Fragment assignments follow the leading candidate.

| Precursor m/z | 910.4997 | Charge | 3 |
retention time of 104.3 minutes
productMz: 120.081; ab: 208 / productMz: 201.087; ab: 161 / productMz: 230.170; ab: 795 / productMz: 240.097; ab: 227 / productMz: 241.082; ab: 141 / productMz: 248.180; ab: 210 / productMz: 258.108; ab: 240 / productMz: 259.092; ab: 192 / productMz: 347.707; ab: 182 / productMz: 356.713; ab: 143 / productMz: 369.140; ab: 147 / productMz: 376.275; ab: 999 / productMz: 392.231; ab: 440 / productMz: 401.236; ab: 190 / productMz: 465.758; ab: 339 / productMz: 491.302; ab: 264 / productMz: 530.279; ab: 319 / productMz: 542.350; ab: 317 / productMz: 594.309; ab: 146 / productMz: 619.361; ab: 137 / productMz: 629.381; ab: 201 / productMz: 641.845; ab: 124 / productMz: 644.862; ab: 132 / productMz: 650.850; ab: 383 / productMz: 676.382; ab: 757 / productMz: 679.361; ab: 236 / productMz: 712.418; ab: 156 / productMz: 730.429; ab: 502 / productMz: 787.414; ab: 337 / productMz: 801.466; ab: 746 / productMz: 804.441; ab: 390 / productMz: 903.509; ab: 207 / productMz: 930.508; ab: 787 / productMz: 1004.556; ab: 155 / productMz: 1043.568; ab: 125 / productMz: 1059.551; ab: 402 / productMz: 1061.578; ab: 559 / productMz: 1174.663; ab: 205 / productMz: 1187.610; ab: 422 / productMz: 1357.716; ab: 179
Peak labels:
ion	m/z
y1	376.275
y2	491.302
y3	619.361
y4	676.382
y5	804.441
y6	903.509
y7	1004.556
y8	1061.578
y9	1174.663
b3	542.350
b4	629.381
b5	730.429
b6	801.466
b7	930.508
b8	1059.551
b9	1187.610
b11	1357.716
y5-NH3	787.414
y8-H2O	1043.568
b5-H2O	712.418
internal AE	201.087
internal EQ-H2O	240.097
internal EE-H2O	241.082
internal EQ	258.108
internal EE	259.092
tag ion	230.170
Putative peptide: (tmt)-ALQSTAEEQLGVVLGTVQGQDK(tmt)
Posterior probability: 99%
Modified residues: a TMT 6/10/11-plex tag on the N-terminus and a TMT 6/10/11-plex tag on K22
Molecular formula: C112[13C]8H203N29[15N]2O40
Share of listed intensity explained: 75%
Backbone bonds with an ion: 17 of 21
Source protein: Atypical kinase COQ8A, mitochondrial (COQ8A, A0A9L0SB36)
Protein's organism: Equus caballus
Observed mass: 2728.477 Da
Order not shown by the fragments: A1-Q3, L10-G11

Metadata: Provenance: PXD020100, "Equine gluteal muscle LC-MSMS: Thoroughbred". The specimen is from Equus caballus. Sample conditions: strain: Thoroughbred; material: gluteus medius muscle; mixed groups: 5 RER-susceptible and 5 control horses in one TMT11 multiplex. Proteins were cut into peptides with trypsin. MS instrument: Q Exactive HF.